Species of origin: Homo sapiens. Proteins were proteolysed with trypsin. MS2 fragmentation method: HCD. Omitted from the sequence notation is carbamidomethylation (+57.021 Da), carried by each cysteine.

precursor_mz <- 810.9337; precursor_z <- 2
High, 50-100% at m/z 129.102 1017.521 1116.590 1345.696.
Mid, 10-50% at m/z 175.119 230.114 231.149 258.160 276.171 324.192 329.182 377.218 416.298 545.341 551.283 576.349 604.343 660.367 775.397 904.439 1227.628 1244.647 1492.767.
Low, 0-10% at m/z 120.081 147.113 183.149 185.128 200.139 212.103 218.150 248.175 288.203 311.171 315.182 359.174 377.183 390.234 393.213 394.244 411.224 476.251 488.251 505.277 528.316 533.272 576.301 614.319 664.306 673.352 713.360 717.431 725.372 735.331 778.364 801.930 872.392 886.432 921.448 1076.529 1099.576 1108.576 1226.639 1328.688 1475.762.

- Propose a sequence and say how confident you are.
  1) KFTQVLEDDEKIR	0.99

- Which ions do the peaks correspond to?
  * 120.081 = immonium F
* 175.119 = y1
* 212.103 = internal TQ-H2O
* 230.114 = internal TQ
* 248.175 = a2
* 258.160 = b2-H2O
* 276.171 = b2
* 288.203 = y2
* 311.171 = internal TQV-H2O
* 329.182 = internal TQV
* 359.174 = internal FTQ-H2O
* 377.183 = internal FTQ
* 377.218 = b3
* 416.298 = y3
* 476.251 = internal FTQV
* 488.251 = b4-NH3
* 505.277 = b4
* 528.316 = y4-NH3
* 545.341 = y4
* 576.349 = a5
* 604.343 = b5
* 614.319 = y10-NH3^2
* 660.367 = y5
* 673.352 = y11^2
* 717.431 = b6
* 775.397 = y6
* 801.930 = p-H2O^2
* 886.432 = y7-H2O
* 904.439 = y7
* 1017.521 = y8
* 1076.529 = b9
* 1116.590 = y9
* 1226.639 = y10-H2O
* 1227.628 = y10-NH3
* 1244.647 = y10
* 1345.696 = y11
* 1492.767 = y12

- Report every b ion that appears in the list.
  b2, b3, b4, b5, b6 and b9.

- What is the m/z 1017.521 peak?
  Assignment for m/z 1017.521: y8, i.e. the last 8 residues (LEDDEKIR), charge 1+.

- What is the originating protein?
  Sister chromatid cohesion protein PDS5 homolog B (PDS5B, Q9NTI5), residues 548 to 560.

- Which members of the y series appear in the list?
  y1, y2, y3, y4, y5, y6, y7, y8, y9, y10, y11 and y12.